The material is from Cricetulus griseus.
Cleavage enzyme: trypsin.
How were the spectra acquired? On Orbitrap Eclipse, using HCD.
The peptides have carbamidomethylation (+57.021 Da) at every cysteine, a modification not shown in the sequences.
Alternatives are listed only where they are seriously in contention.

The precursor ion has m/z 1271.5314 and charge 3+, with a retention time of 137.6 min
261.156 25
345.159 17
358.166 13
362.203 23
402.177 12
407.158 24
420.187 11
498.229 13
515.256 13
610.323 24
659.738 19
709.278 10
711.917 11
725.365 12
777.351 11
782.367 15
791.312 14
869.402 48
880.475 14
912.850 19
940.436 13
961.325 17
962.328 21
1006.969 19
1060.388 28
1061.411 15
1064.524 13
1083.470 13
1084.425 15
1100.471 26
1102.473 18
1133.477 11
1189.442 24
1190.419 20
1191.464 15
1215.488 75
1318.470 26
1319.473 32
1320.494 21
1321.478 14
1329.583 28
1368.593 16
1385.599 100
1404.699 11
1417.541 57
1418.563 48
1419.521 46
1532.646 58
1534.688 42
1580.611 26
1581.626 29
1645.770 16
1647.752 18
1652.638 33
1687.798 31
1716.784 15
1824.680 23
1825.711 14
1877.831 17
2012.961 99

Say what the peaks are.
* 261.16 = y2
* 345.16 = int(ICA)
* 362.20 = y3
* 407.16 = int(YAGD)
* 610.32 = y5
* 659.74 = b11^2
* 709.28 = b12^2
* 782.37 = y7
* 869.40 = y8
* 940.44 = y9
* 961.33 = b8
* 962.33 = b8 M+1
* 1060.39 = b9
* 1084.43 = b19^2
* 1100.47 = y10
* 1189.44 = b10
* 1215.49 = y11
* 1318.47 = b11
* 1319.47 = b11 M+1
* 1368.59 = y13-NH3
* 1385.60 = y13
* 1417.54 = b12
* 1532.65 = y14
* 1580.61 = b13
* 1581.63 = b13 M+1
* 1645.77 = y15
* 1652.64 = b30^2
* 1716.78 = y16

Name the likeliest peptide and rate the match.
MHADMMEDVEEVYAGDICALFGIDCASGDTFTNK
Confidence: 99%

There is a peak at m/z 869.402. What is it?
m/z 869.402 corresponds to y8, i.e. the last 8 residues (SGDTFTNK), charge 1+.

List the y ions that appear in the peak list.
y2, y3, y5, y7, y8, y9, y10, y11, y13, y14, y15 and y16.